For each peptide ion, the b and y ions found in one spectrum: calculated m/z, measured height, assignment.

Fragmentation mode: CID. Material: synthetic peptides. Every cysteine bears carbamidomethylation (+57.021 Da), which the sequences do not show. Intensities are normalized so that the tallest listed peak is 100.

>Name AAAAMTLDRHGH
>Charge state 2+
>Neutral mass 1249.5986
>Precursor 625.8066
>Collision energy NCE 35
Product m/z,INTENSITY,ion
213.098,14,y2+
214.119,12,b3+
285.156,15,b4+
350.157,15,y3+
367.688,8,y6++
416.196,10,b5+
418.212,6,y7++
451.232,6,b9++
483.732,44,y8++
506.258,100,y4+
517.244,8,b6+
519.251,27,y9++
519.761,27,b10++
548.272,47,b11++
554.769,69,y10++
590.288,15,y11++
621.285,6,y5+
630.328,2,b7+
734.369,52,y6+
745.355,30,b8+
835.417,96,y7+
901.456,38,b9+
966.457,39,y8+
1037.495,8,y9+
1038.515,53,b10+
1095.536,66,b11+
1108.532,3,y10+

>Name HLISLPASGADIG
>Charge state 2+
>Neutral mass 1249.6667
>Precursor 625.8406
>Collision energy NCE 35
Product m/z,INTENSITY,ion
189.123,1,y2+
331.205,1,b6++
364.234,2,b3+
410.240,1,b8++
432.209,1,y5+
438.751,4,b9++
451.266,2,b4+
474.269,3,b10++
519.241,8,y6+
531.783,29,b11++
564.350,25,b5+
588.325,100,b12++
590.278,2,y7+
687.331,18,y8+
732.440,12,b7+
800.415,2,y9+
819.472,4,b8+
887.447,2,y10+
947.531,5,b10+
1062.558,30,b11+

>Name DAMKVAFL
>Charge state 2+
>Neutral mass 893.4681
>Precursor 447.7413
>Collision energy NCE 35
Product m/z,INTENSITY,ion
132.102,14,y1+
187.071,15,b2+
223.607,1,b4++
273.141,11,b5++
279.170,42,y2+
289.189,2,y5++
308.660,1,b6++
318.112,13,b3+
350.207,6,y3+
354.709,6,y6++
382.194,35,b7++
390.228,3,y7++
545.275,7,b5+
577.371,22,y5+
616.312,39,b6+
708.411,51,y6+
763.381,100,b7+
779.448,4,y7+

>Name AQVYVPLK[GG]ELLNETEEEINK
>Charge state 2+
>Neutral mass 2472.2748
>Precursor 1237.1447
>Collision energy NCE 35
Product m/z,INTENSITY,ion
374.240,2,y3+
462.235,5,b4+
503.282,4,y4+
561.303,8,b5+
632.325,4,y5+
761.368,5,y6+
771.440,2,b7+
851.928,3,y13++
862.415,9,y7+
908.470,1,y14++
956.997,50,y15++
991.458,8,y8+
1006.531,24,y16++
1013.578,4,b8+
1088.063,10,y17++
1105.501,23,y9+
1107.070,5,b18++
1137.597,8,y18++
1142.620,3,b9+
1201.626,2,y19++
1218.585,18,y10+
1255.704,1,b10+
1331.669,11,y11+
1368.789,6,b11+
1460.712,16,y12+
1482.832,3,b12+
1611.874,4,b13+
1702.849,8,y13+
1712.922,2,b14+
1815.933,2,y14+
1841.964,2,b15+
1912.986,100,y15+
1971.007,3,b16+

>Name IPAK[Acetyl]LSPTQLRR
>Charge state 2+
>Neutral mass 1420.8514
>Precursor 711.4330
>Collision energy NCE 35
Product m/z,INTENSITY,ion
211.144,1,b2+
282.181,5,b3+
331.220,1,y2+
385.735,3,y6++
425.755,2,b8++
429.251,2,y7++
444.304,3,y3+
452.287,51,b4+
485.793,3,y8++
546.327,3,b10++
565.371,33,b5+
570.846,23,y9++
572.363,5,y4+
606.365,40,y10++
624.377,17,b11++
652.403,10,b6+
654.891,100,y11++
673.410,5,y5+
749.456,1,b7+
770.463,16,y6+
850.503,2,b8+
857.495,22,y7+
970.579,13,y8+
978.562,4,b9+
1091.646,4,b10+
1140.685,6,y9+
1211.722,4,y10+
1247.747,67,b11+

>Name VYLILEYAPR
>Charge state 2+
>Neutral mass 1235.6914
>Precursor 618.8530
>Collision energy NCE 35
Product m/z,INTENSITY,ion
175.119,1,y1+
263.139,24,b2+
272.172,71,y2+
343.209,51,y3+
376.223,42,b3+
487.787,12,y8++
489.307,46,b4+
506.272,50,y4+
569.319,4,y9++
602.391,41,b5+
635.315,76,y5+
731.434,36,b6+
748.399,100,y6+
861.483,44,y7+
894.497,52,b7+
965.534,97,b8+
974.567,53,y8+
1062.587,3,b9+

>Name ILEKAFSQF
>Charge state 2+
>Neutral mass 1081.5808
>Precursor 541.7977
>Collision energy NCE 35
Product m/z,INTENSITY,ion
166.086,17,y1+
227.175,42,b2+
242.660,2,b4++
278.179,2,b5++
294.145,9,y2+
356.218,10,b3+
364.192,12,y6++
381.177,34,y3+
395.229,13,b7++
428.714,4,y7++
459.258,52,b8++
484.313,9,b4+
485.256,11,y8++
528.245,17,y4+
555.350,13,b5+
599.282,8,y5+
702.419,64,b6+
727.377,17,y6+
789.451,20,b7+
856.420,100,y7+
917.509,59,b8+
969.504,8,y8+

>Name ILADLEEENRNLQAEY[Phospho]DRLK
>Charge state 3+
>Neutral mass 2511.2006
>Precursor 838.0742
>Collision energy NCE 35
Product m/z,INTENSITY,ion
298.213,3,b3+
413.239,9,b4+
416.298,7,y3+
452.202,1,y6++
487.721,6,y7++
526.324,3,b5+
531.325,4,y4+
551.750,4,y8++
592.301,6,b10++
608.292,5,y9++
649.323,15,b11++
655.366,10,b6+
665.314,7,y10++
705.865,12,b12++
743.364,8,y11++
769.894,11,b13++
774.355,21,y5+
784.409,9,b7+
800.386,43,y12++
805.413,49,b14++
864.907,8,y13++
869.934,4,b15++
903.397,14,y6+
913.451,6,b8+
929.428,20,y14++
974.434,38,y7+
991.449,3,b16++
993.949,25,y15++
1027.494,4,b9+
1048.962,3,b17++
1050.491,25,y16++
1102.493,11,y8+
1108.005,27,y17++
1127.013,9,b18++
1143.524,100,y18++
1183.595,12,b10+
1200.066,8,y19++
1215.577,2,y9+
1297.638,7,b11+
1410.722,8,b12+
1538.781,2,b13+
1609.818,2,b14+

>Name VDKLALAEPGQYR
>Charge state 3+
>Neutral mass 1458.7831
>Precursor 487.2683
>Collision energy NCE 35
Product m/z,INTENSITY,ion
310.661,100,y5++
338.182,2,y2+
343.198,2,b3+
356.224,3,b7++
375.182,4,y6++
410.701,2,y7++
420.745,42,b8++
466.241,2,y3+
467.243,2,y8++
469.271,3,b9++
523.262,6,y4+
527.319,2,b5+
620.315,55,y5+
623.351,4,y11++
640.403,5,b6+
680.865,2,y12++
711.440,7,b7+
749.358,3,y6+
840.483,32,b8+

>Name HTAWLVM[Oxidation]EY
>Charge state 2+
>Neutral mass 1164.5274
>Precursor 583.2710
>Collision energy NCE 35
Product m/z,INTENSITY,ion
182.081,8,y1+
239.114,2,b2+
248.619,2,b4++
310.151,3,b3+
311.124,12,y2+
428.213,11,b7++
458.159,88,y3+
492.734,34,b8++
496.230,17,b4+
557.228,22,y4+
609.314,26,b5+
670.312,14,y5+
708.383,100,b6+
855.418,52,b7+
856.391,23,y6+
984.461,34,b8+